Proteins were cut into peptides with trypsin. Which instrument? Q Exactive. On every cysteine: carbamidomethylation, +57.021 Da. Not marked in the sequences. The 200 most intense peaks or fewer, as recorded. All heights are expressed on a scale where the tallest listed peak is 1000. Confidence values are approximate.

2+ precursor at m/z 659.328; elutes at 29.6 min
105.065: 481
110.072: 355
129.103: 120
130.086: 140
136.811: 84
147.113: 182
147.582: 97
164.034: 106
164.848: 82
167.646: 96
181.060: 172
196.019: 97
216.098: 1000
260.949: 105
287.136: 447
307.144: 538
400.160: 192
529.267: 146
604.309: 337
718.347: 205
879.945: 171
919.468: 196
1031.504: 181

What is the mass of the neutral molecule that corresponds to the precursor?
1316.641 Da, where the mass equals 2 times (m/z − 1.00728).

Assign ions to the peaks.
216.098 b2; 307.144 y2; 287.136 b3; 604.309 y5; 718.347 y6; 147.113 y1; 1031.504 y9; 130.086 y1-NH3; 129.103 y1-H2O

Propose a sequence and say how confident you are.
SQAAELNPSICK [secure]